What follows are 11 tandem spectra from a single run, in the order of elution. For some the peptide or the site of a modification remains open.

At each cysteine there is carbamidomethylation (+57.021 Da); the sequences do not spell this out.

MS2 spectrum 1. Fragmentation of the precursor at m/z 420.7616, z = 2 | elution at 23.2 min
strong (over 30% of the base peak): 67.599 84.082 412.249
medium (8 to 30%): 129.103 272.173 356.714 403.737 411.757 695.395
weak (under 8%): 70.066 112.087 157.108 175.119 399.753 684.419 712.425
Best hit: KGNIRPR
Conf.: leaning
Peaks accounted for: y1 (175.119); y2 (272.173); y6 (712.425); y6++ (356.714); y1-H2O (157.108); y6-NH3 (695.395); parent-H2O++ (411.757); parent-NH3++ (412.249); immonium P (70.066); immonium K-NH3 (84.082); immonium R-NH3 (112.087)

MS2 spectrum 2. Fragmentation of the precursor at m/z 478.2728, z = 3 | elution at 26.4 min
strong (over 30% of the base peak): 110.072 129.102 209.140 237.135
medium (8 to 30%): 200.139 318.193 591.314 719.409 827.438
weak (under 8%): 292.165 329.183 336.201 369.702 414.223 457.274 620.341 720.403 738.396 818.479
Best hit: KAVASGSLKSSELR
Conf.: fairly confident
Peaks accounted for: y5 (591.314); y6 (719.409); b2 (200.139); b5 (457.274); b7-H2O++ (292.165)

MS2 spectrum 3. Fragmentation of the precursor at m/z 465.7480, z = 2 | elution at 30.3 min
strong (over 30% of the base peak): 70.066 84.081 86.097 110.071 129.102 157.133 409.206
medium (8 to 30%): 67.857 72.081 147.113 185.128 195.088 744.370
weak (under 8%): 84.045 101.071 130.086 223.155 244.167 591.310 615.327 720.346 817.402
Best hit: IPEGTQTGK
Conf.: fairly confident
Peaks accounted for: y1 (147.113); y6 (591.310); y7 (720.346); y8 (817.402); y8++ (409.206); y1-H2O (129.102); y1-NH3 (130.086); immonium P (70.066); immonium E-H2O (84.045); immonium K-NH3 (84.081); immonium L/I (86.097); immonium Q (101.071)

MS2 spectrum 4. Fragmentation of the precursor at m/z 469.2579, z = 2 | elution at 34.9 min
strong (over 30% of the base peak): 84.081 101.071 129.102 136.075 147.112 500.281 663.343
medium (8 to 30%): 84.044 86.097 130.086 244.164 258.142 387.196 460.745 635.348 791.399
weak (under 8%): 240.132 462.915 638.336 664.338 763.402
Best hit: RTELYQK
Conf.: leaning
Peaks accounted for: y1 (147.112); b3 (387.196); b4 (500.281); b5 (663.343); b6 (791.399); y1-H2O (129.102); y1-NH3 (130.086); y2-NH3 (258.142); y6-H2O (763.402); a5 (635.348); parent-NH3++ (460.745); immonium E-H2O (84.044); immonium K-NH3 (84.081); immonium L/I (86.097); immonium Q (101.071); immonium Y (136.075)

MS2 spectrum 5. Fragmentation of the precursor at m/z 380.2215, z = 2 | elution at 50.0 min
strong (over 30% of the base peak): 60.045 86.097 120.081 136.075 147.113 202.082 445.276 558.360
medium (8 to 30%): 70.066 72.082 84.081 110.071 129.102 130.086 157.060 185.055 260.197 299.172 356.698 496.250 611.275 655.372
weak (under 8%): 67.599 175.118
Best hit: SNLGQLK
Conf.: tentative
Other contenders: SNIGQLK [tentative]
Peaks accounted for (first sequence): y1 (147.113); y2 (260.197); y4 (445.276); y5 (558.360); b2 (202.082); y1-H2O (129.102); y1-NH3 (130.086); y6-NH3 (655.372); b2-NH3 (185.055); a1 (60.045); int(LGQ) (299.172); immonium K-NH3 (84.081); immonium L/I (86.097)

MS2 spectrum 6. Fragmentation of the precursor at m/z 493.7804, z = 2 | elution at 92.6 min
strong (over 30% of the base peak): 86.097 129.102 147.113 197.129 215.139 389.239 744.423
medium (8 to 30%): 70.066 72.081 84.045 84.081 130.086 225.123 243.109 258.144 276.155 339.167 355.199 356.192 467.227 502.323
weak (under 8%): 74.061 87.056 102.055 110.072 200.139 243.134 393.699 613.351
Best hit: ELNQILEK
Conf.: fairly confident
Peaks accounted for: y1 (147.113); y2 (276.155); y3 (389.239); y4 (502.323); y6 (744.423); b2 (243.134); y1-H2O (129.102); y1-NH3 (130.086); y2-H2O (258.144); y5-NH3 (613.351); b2-H2O (225.123); b3-H2O (339.167); b4-H2O (467.227); a1 (102.055); a2 (215.139); int(NQ) (243.109); int(LNQ) (356.192); immonium E-H2O (84.045); immonium K-NH3 (84.081); immonium L/I (86.097); immonium N (87.056)

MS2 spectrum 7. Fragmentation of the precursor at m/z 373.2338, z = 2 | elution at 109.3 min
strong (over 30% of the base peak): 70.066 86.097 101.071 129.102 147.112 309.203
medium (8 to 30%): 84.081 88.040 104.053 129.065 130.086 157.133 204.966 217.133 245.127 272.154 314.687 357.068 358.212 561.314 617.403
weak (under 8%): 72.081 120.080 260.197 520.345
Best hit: GAPFIIK
Conf.: tentative
Other contenders: GAPFILK [doubtful]
Peaks accounted for (first sequence): y1 (147.112); y2 (260.197); y4 (520.345); y5 (617.403); y5++ (309.203); b2 (129.065); y1-H2O (129.102); y1-NH3 (130.086); a2 (101.071); int(PF-CO) (217.133); int(PF) (245.127); int(PFI) (358.212); immonium P (70.066); immonium K-NH3 (84.081); immonium L/I (86.097); immonium F (120.080)

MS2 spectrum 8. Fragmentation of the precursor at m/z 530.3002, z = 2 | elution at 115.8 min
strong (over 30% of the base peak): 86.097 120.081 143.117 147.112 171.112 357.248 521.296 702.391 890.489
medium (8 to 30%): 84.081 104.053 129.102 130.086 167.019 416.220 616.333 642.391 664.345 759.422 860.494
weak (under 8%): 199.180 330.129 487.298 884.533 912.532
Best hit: no peptide assigned

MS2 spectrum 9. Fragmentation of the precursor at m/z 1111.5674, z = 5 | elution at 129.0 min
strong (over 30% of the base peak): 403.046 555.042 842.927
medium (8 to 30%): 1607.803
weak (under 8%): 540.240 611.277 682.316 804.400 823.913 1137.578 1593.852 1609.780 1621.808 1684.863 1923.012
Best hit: unknown

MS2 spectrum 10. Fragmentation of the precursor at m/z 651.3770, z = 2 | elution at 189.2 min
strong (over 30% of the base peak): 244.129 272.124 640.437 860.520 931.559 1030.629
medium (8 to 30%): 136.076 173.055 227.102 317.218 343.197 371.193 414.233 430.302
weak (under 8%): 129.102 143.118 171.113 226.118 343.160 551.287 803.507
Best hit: no reliable match

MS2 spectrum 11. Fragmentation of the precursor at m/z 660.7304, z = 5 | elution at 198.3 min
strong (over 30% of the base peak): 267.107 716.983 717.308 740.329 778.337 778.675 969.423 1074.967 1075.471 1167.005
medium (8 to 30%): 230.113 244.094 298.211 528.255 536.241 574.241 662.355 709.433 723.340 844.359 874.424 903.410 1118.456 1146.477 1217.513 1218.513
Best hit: ALLLDTLKVPSPDCYLRPEGMSWEEHSR
Conf.: doubtful
Other contenders: ALLLDTIKVPSPDCYLRPEGMSWEEHSR [doubtful]
Peaks accounted for (first sequence): y4 (528.255); y9 (1118.456); y17++ (1074.967); y17+++ (716.983); y19++ (1167.005); y19+++ (778.337); b3 (298.211); y19+++ 13C (778.675); y17++ 13C (1075.471)

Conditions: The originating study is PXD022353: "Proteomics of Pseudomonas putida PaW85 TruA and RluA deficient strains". organism=Pseudomonas putida KT2440. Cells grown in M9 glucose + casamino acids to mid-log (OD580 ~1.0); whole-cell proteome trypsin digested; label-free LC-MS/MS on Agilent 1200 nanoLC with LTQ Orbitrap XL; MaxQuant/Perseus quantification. Experimental condition: strain: PaW85 (KT2440 isogenic); material: whole cells; genotype: wild type; medium: M9 glucose + casamino acids; time: mid-log phase. For digestion, trypsin was used. Instrument used: LTQ Orbitrap XL.